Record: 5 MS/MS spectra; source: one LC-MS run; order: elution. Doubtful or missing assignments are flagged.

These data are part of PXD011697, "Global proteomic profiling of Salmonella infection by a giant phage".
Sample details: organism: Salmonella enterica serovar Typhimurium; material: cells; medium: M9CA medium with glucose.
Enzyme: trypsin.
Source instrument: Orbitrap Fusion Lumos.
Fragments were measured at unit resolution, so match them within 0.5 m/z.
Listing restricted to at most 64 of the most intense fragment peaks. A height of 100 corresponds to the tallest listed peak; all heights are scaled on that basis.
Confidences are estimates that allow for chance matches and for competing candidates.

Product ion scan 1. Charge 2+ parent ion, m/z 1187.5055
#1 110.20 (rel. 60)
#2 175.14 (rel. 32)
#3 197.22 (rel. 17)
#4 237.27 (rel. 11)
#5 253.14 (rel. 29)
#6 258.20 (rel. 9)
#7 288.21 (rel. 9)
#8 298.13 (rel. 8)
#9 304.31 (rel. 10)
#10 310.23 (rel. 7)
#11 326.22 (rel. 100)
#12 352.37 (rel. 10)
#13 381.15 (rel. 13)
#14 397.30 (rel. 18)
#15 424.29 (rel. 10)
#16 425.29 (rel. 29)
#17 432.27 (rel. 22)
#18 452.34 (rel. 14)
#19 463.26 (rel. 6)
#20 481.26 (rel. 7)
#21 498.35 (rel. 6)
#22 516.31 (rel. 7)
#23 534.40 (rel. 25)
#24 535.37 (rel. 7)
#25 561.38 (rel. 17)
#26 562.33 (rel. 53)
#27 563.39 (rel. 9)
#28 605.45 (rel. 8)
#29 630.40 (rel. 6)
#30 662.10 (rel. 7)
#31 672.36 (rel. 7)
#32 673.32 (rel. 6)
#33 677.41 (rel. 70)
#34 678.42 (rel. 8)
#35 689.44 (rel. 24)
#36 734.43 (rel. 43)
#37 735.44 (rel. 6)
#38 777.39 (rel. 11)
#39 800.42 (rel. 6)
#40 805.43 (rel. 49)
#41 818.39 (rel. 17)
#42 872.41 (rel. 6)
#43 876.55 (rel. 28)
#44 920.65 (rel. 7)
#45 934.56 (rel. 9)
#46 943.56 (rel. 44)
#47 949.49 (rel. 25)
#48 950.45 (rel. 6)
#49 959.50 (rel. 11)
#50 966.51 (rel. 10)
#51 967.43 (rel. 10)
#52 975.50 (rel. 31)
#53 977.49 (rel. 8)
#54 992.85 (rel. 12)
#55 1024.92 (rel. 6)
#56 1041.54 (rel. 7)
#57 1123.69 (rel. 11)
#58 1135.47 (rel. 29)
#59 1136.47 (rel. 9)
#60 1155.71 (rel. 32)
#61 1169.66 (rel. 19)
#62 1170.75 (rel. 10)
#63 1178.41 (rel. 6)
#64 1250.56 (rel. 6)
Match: [Delta:H(2)C(2)]-IGEVHDGAATM[Oxidation]DWMEQEQER
Estimated confidence: high, 90%
Competing matches: none
Mods: an acetaldehyde adduct on the N-terminus and oxidation on M11 | Bonds covered: 18 of 19 | Residues the ladder does not order: I1-G2
Peak labels:
#1 110.20 (rel. 60) = Imm-H
#2 175.14 (rel. 32) = y(1)
#3 197.22 (rel. 17) = b(2)
#4 237.27 (rel. 11) = ?
#5 253.14 (rel. 29) = ?
#6 258.20 (rel. 9) = ?
#7 288.21 (rel. 9) = ?
#8 298.13 (rel. 8) = a(3)
#9 304.31 (rel. 10) = y(2)
#10 310.23 (rel. 7) = ?
#11 326.22 (rel. 100) = b(3)
#12 352.37 (rel. 10) = ?
#13 381.15 (rel. 13) = ?
#14 397.30 (rel. 18) = a(4)
#15 424.29 (rel. 10) = ?
#16 425.29 (rel. 29) = b(4)
#17 432.27 (rel. 22) = y(3)
#18 452.34 (rel. 14) = ?
#19 463.26 (rel. 6) = ?
#20 481.26 (rel. 7) = ?
#21 498.35 (rel. 6) = ?
#22 516.31 (rel. 7) = ?
#23 534.40 (rel. 25) = a(5)
#24 535.37 (rel. 7) = ?
#25 561.38 (rel. 17) = y(4)
#26 562.33 (rel. 53) = b(5)
#27 563.39 (rel. 9) = b(5) 13C
#28 605.45 (rel. 8) = ?
#29 630.40 (rel. 6) = ?
#30 662.10 (rel. 7) = ?
#31 672.36 (rel. 7) = y(5)-NH3
#32 673.32 (rel. 6) = ?
#33 677.41 (rel. 70) = b(6)
#34 678.42 (rel. 8) = b(6) 13C
#35 689.44 (rel. 24) = y(5)
#36 734.43 (rel. 43) = b(7)
#37 735.44 (rel. 6) = b(7) 13C
#38 777.39 (rel. 11) = a(8)
#39 800.42 (rel. 6) = y(6)-H2O
#40 805.43 (rel. 49) = b(8)
#41 818.39 (rel. 17) = y(6)
#42 872.41 (rel. 6) = ?
#43 876.55 (rel. 28) = b(9)
#44 920.65 (rel. 7) = ?
#45 934.56 (rel. 9) = ?
#46 943.56 (rel. 44) = ?
#47 949.49 (rel. 25) = y(7)
#48 950.45 (rel. 6) = y(7) 13C
#49 959.50 (rel. 11) = b(10)-H2O
#50 966.51 (rel. 10) = y(16)-H2O++
#51 967.43 (rel. 10) = ?
#52 975.50 (rel. 31) = y(16)++
#53 977.49 (rel. 8) = b(10)
#54 992.85 (rel. 12) = ?
#55 1024.92 (rel. 6) = y(17)++
#56 1041.54 (rel. 7) = ?
#57 1123.69 (rel. 11) = ?
#58 1135.47 (rel. 29) = y(8)
#59 1136.47 (rel. 9) = y(8) 13C
#60 1155.71 (rel. 32) = ?
#61 1169.66 (rel. 19) = ?
#62 1170.75 (rel. 10) = ?
#63 1178.41 (rel. 6) = p-H2O++
#64 1250.56 (rel. 6) = y(9)

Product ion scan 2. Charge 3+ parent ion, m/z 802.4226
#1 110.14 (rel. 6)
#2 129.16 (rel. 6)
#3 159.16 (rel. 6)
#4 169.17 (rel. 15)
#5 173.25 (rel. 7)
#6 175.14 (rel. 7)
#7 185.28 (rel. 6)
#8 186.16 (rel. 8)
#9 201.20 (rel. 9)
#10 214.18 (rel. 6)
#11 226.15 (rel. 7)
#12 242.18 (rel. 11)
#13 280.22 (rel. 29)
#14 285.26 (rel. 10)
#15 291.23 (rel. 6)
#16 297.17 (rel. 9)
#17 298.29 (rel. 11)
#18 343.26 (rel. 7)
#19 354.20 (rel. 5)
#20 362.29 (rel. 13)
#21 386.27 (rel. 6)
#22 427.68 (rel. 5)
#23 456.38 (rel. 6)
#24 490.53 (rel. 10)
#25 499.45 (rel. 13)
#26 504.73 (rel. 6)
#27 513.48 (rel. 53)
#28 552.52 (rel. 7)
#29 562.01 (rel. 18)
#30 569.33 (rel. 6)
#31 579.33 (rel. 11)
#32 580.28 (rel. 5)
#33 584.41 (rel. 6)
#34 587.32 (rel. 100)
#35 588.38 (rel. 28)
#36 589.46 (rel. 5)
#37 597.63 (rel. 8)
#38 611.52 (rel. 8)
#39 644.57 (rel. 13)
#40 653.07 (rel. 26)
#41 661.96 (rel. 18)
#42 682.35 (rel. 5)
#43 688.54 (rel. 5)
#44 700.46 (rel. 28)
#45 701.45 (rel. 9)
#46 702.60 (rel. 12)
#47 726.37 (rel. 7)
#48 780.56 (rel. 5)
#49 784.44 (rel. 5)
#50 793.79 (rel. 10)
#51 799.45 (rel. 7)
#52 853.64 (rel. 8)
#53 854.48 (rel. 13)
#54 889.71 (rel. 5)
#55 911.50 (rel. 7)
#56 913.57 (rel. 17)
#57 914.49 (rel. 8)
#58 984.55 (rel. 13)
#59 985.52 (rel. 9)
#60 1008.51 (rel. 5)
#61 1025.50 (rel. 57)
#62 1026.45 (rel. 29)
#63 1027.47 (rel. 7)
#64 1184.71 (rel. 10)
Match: [Delta:H(2)C(2)]-SQTVHFQGNPVTVANVIPQAGSK
Estimated confidence: moderate, 80%
Competing matches: none
Peak labels:
#1 110.14 (rel. 6) = Imm-H
#2 129.16 (rel. 6) = y(1)-H2O
#3 159.16 (rel. 6) = ?
#4 169.17 (rel. 15) = ?
#5 173.25 (rel. 7) = ?
#6 175.14 (rel. 7) = ?
#7 185.28 (rel. 6) = ?
#8 186.16 (rel. 8) = ?
#9 201.20 (rel. 9) = ?
#10 214.18 (rel. 6) = a(2)
#11 226.15 (rel. 7) = ?
#12 242.18 (rel. 11) = b(2)
#13 280.22 (rel. 29) = ?
#14 285.26 (rel. 10) = ?
#15 291.23 (rel. 6) = y(3)
#16 297.17 (rel. 9) = ?
#17 298.29 (rel. 11) = ?
#18 343.26 (rel. 7) = b(3)
#19 354.20 (rel. 5) = ?
#20 362.29 (rel. 13) = y(4)
#21 386.27 (rel. 6) = ?
#22 427.68 (rel. 5) = b(7)++
#23 456.38 (rel. 6) = b(8)++
#24 490.53 (rel. 10) = ?
#25 499.45 (rel. 13) = ?
#26 504.73 (rel. 6) = ?
#27 513.48 (rel. 53) = b(9)++
#28 552.52 (rel. 7) = ?
#29 562.01 (rel. 18) = b(10)++
#30 569.33 (rel. 6) = y(6)-H2O
#31 579.33 (rel. 11) = b(5)
#32 580.28 (rel. 5) = b(5) 13C
#33 584.41 (rel. 6) = ?
#34 587.32 (rel. 100) = y(6)
#35 588.38 (rel. 28) = y(6) 13C
#36 589.46 (rel. 5) = ?
#37 597.63 (rel. 8) = ?
#38 611.52 (rel. 8) = b(11)++
#39 644.57 (rel. 13) = ?
#40 653.07 (rel. 26) = b(12)-H2O++
#41 661.96 (rel. 18) = b(12)++
#42 682.35 (rel. 5) = ?
#43 688.54 (rel. 5) = ?
#44 700.46 (rel. 28) = y(7)
#45 701.45 (rel. 9) = y(7) 13C
#46 702.60 (rel. 12) = b(13)-H2O++
#47 726.37 (rel. 7) = b(6)
#48 780.56 (rel. 5) = ?
#49 784.44 (rel. 5) = ?
#50 793.79 (rel. 10) = ?
#51 799.45 (rel. 7) = y(8)
#52 853.64 (rel. 8) = b(16)++
#53 854.48 (rel. 13) = b(7)
#54 889.71 (rel. 5) = ?
#55 911.50 (rel. 7) = b(8)
#56 913.57 (rel. 17) = y(9)
#57 914.49 (rel. 8) = y(9) 13C
#58 984.55 (rel. 13) = y(10)
#59 985.52 (rel. 9) = y(10) 13C
#60 1008.51 (rel. 5) = b(9)-NH3
#61 1025.50 (rel. 57) = b(9)
#62 1026.45 (rel. 29) = b(9) 13C
#63 1027.47 (rel. 7) = ?
#64 1184.71 (rel. 10) = y(12)

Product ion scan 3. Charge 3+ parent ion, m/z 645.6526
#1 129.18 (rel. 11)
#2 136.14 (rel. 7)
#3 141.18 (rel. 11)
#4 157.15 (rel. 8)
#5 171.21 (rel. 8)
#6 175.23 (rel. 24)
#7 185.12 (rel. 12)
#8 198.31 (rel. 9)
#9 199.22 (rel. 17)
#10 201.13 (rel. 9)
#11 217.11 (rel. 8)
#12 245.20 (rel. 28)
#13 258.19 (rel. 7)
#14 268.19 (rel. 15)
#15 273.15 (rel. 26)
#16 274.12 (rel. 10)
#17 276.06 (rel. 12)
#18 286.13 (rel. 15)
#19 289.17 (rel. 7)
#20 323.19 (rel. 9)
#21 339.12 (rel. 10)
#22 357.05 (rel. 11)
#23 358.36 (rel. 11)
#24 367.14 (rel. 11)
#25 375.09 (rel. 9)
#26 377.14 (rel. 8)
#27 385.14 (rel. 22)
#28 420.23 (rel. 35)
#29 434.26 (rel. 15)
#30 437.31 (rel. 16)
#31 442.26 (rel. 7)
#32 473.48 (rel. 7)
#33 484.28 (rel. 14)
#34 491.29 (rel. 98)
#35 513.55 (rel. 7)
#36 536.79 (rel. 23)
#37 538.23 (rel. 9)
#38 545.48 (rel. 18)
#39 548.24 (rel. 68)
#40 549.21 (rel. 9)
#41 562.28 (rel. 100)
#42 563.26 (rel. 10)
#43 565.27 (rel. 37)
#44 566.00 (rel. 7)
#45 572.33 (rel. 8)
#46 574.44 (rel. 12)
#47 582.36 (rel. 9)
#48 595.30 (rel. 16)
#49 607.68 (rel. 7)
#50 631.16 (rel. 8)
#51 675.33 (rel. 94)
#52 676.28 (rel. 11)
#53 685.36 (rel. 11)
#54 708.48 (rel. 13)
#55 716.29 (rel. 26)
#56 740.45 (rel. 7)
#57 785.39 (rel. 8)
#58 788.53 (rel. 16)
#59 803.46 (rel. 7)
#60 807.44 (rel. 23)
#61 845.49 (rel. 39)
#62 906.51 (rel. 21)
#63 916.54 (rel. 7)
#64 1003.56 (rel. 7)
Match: [Delta:H(2)C(2)]-VFM[Oxidation]QPASEGTGIIAGGAMR
Estimated confidence: high, 90%
Competing matches: none
Mods: an acetaldehyde adduct on the N-terminus and oxidation on M3 | Bonds covered: 14 of 18 | Residues the ladder does not order: V1-F2, P5-A6, G9-T10, A17-M18
Peak labels:
#1 129.18 (rel. 11) = ?
#2 136.14 (rel. 7) = ?
#3 141.18 (rel. 11) = ?
#4 157.15 (rel. 8) = y(1)-H2O
#5 171.21 (rel. 8) = ?
#6 175.23 (rel. 24) = y(1)
#7 185.12 (rel. 12) = ?
#8 198.31 (rel. 9) = ?
#9 199.22 (rel. 17) = ?
#10 201.13 (rel. 9) = ?
#11 217.11 (rel. 8) = ?
#12 245.20 (rel. 28) = a(2)
#13 258.19 (rel. 7) = ?
#14 268.19 (rel. 15) = ?
#15 273.15 (rel. 26) = b(2)
#16 274.12 (rel. 10) = ?
#17 276.06 (rel. 12) = ?
#18 286.13 (rel. 15) = ?
#19 289.17 (rel. 7) = y(2)-NH3
#20 323.19 (rel. 9) = ?
#21 339.12 (rel. 10) = ?
#22 357.05 (rel. 11) = ?
#23 358.36 (rel. 11) = ?
#24 367.14 (rel. 11) = ?
#25 375.09 (rel. 9) = ?
#26 377.14 (rel. 8) = y(3)
#27 385.14 (rel. 22) = ?
#28 420.23 (rel. 35) = b(3)
#29 434.26 (rel. 15) = y(4)
#30 437.31 (rel. 16) = ?
#31 442.26 (rel. 7) = ?
#32 473.48 (rel. 7) = ?
#33 484.28 (rel. 14) = ?
#34 491.29 (rel. 98) = y(5)
#35 513.55 (rel. 7) = ?
#36 536.79 (rel. 23) = b(10)-H2O++
#37 538.23 (rel. 9) = ?
#38 545.48 (rel. 18) = ?
#39 548.24 (rel. 68) = b(4)
#40 549.21 (rel. 9) = b(4) 13C
#41 562.28 (rel. 100) = y(6)
#42 563.26 (rel. 10) = y(6) 13C
#43 565.27 (rel. 37) = b(11)-H2O++
#44 566.00 (rel. 7) = ?
#45 572.33 (rel. 8) = ?
#46 574.44 (rel. 12) = b(11)++
#47 582.36 (rel. 9) = ?
#48 595.30 (rel. 16) = ?
#49 607.68 (rel. 7) = ?
#50 631.16 (rel. 8) = ?
#51 675.33 (rel. 94) = y(7)
#52 676.28 (rel. 11) = y(7) 13C
#53 685.36 (rel. 11) = y(15)-H2O++
#54 708.48 (rel. 13) = ?
#55 716.29 (rel. 26) = b(6)
#56 740.45 (rel. 7) = ?
#57 785.39 (rel. 8) = b(7)-H2O
#58 788.53 (rel. 16) = y(8)
#59 803.46 (rel. 7) = b(7)
#60 807.44 (rel. 23) = ?
#61 845.49 (rel. 39) = y(9)
#62 906.51 (rel. 21) = ?
#63 916.54 (rel. 7) = ?
#64 1003.56 (rel. 7) = y(11)

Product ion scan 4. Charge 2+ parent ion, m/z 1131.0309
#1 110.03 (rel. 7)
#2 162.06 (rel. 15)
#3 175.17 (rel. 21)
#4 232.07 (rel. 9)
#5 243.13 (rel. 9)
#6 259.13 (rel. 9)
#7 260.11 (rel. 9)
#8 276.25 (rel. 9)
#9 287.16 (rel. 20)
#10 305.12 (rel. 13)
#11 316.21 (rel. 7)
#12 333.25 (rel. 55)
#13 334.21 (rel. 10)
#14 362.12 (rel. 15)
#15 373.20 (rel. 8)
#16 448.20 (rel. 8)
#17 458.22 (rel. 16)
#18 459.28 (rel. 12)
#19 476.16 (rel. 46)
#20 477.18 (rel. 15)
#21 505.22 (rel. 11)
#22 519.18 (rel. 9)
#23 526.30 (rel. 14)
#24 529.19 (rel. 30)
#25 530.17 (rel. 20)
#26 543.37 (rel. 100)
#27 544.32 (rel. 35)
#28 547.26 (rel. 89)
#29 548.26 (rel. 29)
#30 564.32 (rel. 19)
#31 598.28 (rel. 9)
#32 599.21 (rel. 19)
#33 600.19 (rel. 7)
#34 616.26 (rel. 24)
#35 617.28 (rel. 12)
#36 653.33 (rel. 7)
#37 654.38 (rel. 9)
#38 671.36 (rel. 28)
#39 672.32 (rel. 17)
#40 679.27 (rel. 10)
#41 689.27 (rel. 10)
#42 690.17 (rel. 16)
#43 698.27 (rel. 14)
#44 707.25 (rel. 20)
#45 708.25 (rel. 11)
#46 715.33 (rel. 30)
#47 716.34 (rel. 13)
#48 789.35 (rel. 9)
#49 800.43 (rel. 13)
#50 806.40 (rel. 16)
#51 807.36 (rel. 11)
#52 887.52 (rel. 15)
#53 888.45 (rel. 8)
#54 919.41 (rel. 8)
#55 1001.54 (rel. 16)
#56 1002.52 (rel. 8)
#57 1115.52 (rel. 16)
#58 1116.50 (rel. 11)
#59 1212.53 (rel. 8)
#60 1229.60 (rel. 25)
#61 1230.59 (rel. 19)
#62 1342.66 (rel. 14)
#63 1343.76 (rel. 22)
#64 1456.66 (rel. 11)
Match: [Acetyl]-FDGNAC[Carbamidomethyl]VLLNNNSEQPIGTR
Estimated confidence: low, 40%
Competing matches: [Acetyl]-FDGNAC[Carbamidomethyl]VILNNNSEQPIGTR - low, 40%
I/L variants: identical fragment masses.
Peak labels (top candidate):
#1 110.03 (rel. 7) = ?
#2 162.06 (rel. 15) = a(1)
#3 175.17 (rel. 21) = y(1)
#4 232.07 (rel. 9) = ?
#5 243.13 (rel. 9) = ?
#6 259.13 (rel. 9) = y(2)-NH3
#7 260.11 (rel. 9) = ?
#8 276.25 (rel. 9) = y(2)
#9 287.16 (rel. 20) = b(2)-H2O
#10 305.12 (rel. 13) = b(2)
#11 316.21 (rel. 7) = y(3)-NH3
#12 333.25 (rel. 55) = y(3)
#13 334.21 (rel. 10) = ?
#14 362.12 (rel. 15) = b(3)
#15 373.20 (rel. 8) = ?
#16 448.20 (rel. 8) = a(4)
#17 458.22 (rel. 16) = b(4)-H2O
#18 459.28 (rel. 12) = ?
#19 476.16 (rel. 46) = b(4)
#20 477.18 (rel. 15) = b(4) 13C
#21 505.22 (rel. 11) = ?
#22 519.18 (rel. 9) = a(5)
#23 526.30 (rel. 14) = y(5)-NH3
#24 529.19 (rel. 30) = b(5)-H2O
#25 530.17 (rel. 20) = ?
#26 543.37 (rel. 100) = y(5)
#27 544.32 (rel. 35) = y(5) 13C
#28 547.26 (rel. 89) = b(5)
#29 548.26 (rel. 29) = b(5) 13C
#30 564.32 (rel. 19) = ?
#31 598.28 (rel. 9) = ?
#32 599.21 (rel. 19) = ?
#33 600.19 (rel. 7) = ?
#34 616.26 (rel. 24) = ?
#35 617.28 (rel. 12) = ?
#36 653.33 (rel. 7) = y(6)-H2O
#37 654.38 (rel. 9) = y(6)-NH3
#38 671.36 (rel. 28) = y(6)
#39 672.32 (rel. 17) = ?
#40 679.27 (rel. 10) = a(6)
#41 689.27 (rel. 10) = b(6)-H2O
#42 690.17 (rel. 16) = b(6)-NH3
#43 698.27 (rel. 14) = ?
#44 707.25 (rel. 20) = b(6)
#45 708.25 (rel. 11) = b(6) 13C
#46 715.33 (rel. 30) = ?
#47 716.34 (rel. 13) = ?
#48 789.35 (rel. 9) = b(7)-NH3
#49 800.43 (rel. 13) = y(7)
#50 806.40 (rel. 16) = b(7)
#51 807.36 (rel. 11) = ?
#52 887.52 (rel. 15) = y(8)
#53 888.45 (rel. 8) = y(8) 13C
#54 919.41 (rel. 8) = b(8)
#55 1001.54 (rel. 16) = y(9)
#56 1002.52 (rel. 8) = y(9) 13C
#57 1115.52 (rel. 16) = y(10)
#58 1116.50 (rel. 11) = y(10) 13C
#59 1212.53 (rel. 8) = y(11)-NH3
#60 1229.60 (rel. 25) = y(11)
#61 1230.59 (rel. 19) = y(11) 13C
#62 1342.66 (rel. 14) = y(12)
#63 1343.76 (rel. 22) = ?
#64 1456.66 (rel. 11) = ?

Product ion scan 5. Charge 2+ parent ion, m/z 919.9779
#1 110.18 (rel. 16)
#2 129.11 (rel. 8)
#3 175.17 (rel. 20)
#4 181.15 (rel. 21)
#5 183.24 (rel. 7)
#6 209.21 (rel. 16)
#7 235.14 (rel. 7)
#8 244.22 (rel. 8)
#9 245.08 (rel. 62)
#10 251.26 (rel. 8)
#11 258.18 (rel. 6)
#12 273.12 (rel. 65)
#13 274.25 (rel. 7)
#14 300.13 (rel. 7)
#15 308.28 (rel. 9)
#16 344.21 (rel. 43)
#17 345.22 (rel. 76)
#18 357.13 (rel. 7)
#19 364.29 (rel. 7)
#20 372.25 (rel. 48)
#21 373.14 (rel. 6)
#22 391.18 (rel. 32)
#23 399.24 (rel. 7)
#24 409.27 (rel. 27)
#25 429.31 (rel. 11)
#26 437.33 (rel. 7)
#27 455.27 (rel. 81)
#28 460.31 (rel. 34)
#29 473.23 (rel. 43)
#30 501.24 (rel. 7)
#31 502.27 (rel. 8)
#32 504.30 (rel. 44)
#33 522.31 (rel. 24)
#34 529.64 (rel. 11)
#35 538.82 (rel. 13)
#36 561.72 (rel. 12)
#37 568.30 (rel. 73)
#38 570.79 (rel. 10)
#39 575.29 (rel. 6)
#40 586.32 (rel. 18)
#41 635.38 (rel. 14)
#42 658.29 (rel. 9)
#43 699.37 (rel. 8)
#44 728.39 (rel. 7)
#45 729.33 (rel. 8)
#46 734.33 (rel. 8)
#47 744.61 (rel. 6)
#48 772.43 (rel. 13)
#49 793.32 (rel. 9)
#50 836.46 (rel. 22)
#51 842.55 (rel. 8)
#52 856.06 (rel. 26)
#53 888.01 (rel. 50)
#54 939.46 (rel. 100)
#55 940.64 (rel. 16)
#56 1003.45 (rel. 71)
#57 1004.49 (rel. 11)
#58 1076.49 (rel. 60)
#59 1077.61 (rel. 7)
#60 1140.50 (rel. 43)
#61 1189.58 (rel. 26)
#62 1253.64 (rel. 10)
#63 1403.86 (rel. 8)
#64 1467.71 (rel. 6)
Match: [Acetyl]-MVVTLIHPIAM[Oxidation]DDGLR
Estimated confidence: high, 85%
Competing matches: none
Mods: acetylation on the N-terminus and oxidation on M11 | Molecular formula: C80H135N21O24S2 | Bonds covered: 11 of 15 | Residues the ladder does not order: M1-V2, P8-I9, A10-M11, G14-L15
Peak labels:
#1 110.18 (rel. 16) = Imm-H
#2 129.11 (rel. 8) = ?
#3 175.17 (rel. 20) = y(1)
#4 181.15 (rel. 21) = ?
#5 183.24 (rel. 7) = ?
#6 209.21 (rel. 16) = ?
#7 235.14 (rel. 7) = ?
#8 244.22 (rel. 8) = ?
#9 245.08 (rel. 62) = a(2)
#10 251.26 (rel. 8) = ?
#11 258.18 (rel. 6) = ?
#12 273.12 (rel. 65) = b(2)
#13 274.25 (rel. 7) = ?
#14 300.13 (rel. 7) = ?
#15 308.28 (rel. 9) = ?
#16 344.21 (rel. 43) = a(3)
#17 345.22 (rel. 76) = y(3)
#18 357.13 (rel. 7) = ?
#19 364.29 (rel. 7) = ?
#20 372.25 (rel. 48) = b(3)
#21 373.14 (rel. 6) = b(3) 13C
#22 391.18 (rel. 32) = ?
#23 399.24 (rel. 7) = ?
#24 409.27 (rel. 27) = ?
#25 429.31 (rel. 11) = ?
#26 437.33 (rel. 7) = ?
#27 455.27 (rel. 81) = b(4)-H2O
#28 460.31 (rel. 34) = y(4)
#29 473.23 (rel. 43) = b(4)
#30 501.24 (rel. 7) = ?
#31 502.27 (rel. 8) = y(9)++
#32 504.30 (rel. 44) = ?
#33 522.31 (rel. 24) = ?
#34 529.64 (rel. 11) = ?
#35 538.82 (rel. 13) = ?
#36 561.72 (rel. 12) = ?
#37 568.30 (rel. 73) = b(5)-H2O
#38 570.79 (rel. 10) = y(10)++
#39 575.29 (rel. 6) = y(5)
#40 586.32 (rel. 18) = b(5)
#41 635.38 (rel. 14) = ?
#42 658.29 (rel. 9) = ?
#43 699.37 (rel. 8) = b(6)
#44 728.39 (rel. 7) = ?
#45 729.33 (rel. 8) = ?
#46 734.33 (rel. 8) = y(13)++
#47 744.61 (rel. 6) = ?
#48 772.43 (rel. 13) = ?
#49 793.32 (rel. 9) = y(7)
#50 836.46 (rel. 22) = b(7)
#51 842.55 (rel. 8) = ?
#52 856.06 (rel. 26) = ?
#53 888.01 (rel. 50) = ?
#54 939.46 (rel. 100) = ?
#55 940.64 (rel. 16) = ?
#56 1003.45 (rel. 71) = y(9)
#57 1004.49 (rel. 11) = y(9) 13C
#58 1076.49 (rel. 60) = ?
#59 1077.61 (rel. 7) = ?
#60 1140.50 (rel. 43) = y(10)
#61 1189.58 (rel. 26) = ?
#62 1253.64 (rel. 10) = y(11)
#63 1403.86 (rel. 8) = ?
#64 1467.71 (rel. 6) = y(13)